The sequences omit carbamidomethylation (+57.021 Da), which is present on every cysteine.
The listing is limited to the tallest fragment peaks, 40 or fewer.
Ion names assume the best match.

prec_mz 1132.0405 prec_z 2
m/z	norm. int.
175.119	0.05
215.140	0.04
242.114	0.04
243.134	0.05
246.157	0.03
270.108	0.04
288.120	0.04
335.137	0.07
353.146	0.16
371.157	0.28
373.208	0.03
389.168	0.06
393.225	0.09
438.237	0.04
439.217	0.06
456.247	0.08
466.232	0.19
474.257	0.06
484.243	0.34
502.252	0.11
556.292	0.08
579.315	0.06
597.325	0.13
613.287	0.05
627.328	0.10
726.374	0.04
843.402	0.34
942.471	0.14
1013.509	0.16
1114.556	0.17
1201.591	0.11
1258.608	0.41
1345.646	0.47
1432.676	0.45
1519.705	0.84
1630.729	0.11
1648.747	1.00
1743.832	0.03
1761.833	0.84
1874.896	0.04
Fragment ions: 175.119 y1 +R, 246.157 y2 +A, 393.225 y3 +F, 556.292 y4 +Y, 627.328 y5 +A, 843.402 y7 +SE, 942.471 y8 +V, 1013.509 y9 +A, 1114.556 y10 +T, 1201.591 y11 +S, 1258.608 y12 +G, 1345.646 y13 +S, 1432.676 y14 +S, 1519.705 y15 +S, 1648.747 y16 +E, 1761.833 y17 +I, 288.120 b3 +EGT, 389.168 b4 +T, 502.252 b5 +I, 1630.729 y16-18, 1743.832 y17-18, 270.108 b3-18, 371.157 b4-18, 484.243 b5-18, 597.325 b6-18, 726.374 b7-18, 474.257 a5, 215.140 int. TI, 243.134 int. IE, 373.208 int. GTTI
Sequences that fit:
1. EGTTIIESSSGSTAVSEAYFAR - 0.99
Error: +0.6 ppm
Cleavages seen: 18 of 21

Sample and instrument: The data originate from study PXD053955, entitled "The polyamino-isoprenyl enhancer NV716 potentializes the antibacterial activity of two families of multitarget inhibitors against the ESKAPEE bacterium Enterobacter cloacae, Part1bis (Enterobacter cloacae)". Material from Enterobacter cloacae was analysed. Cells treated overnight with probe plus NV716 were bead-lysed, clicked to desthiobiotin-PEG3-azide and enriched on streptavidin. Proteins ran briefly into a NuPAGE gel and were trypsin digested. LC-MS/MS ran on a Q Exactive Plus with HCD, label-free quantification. Sample conditions: strain: ATCC 23355; material: cell lysate; extract: streptavidin enrichment of click-labelled proteins. Digestion was done with trypsin. What were the spectra measured on? Q Exactive Plus. Multiply charged fragments may be listed at their singly charged m/z, since the data were charge-deconvoluted.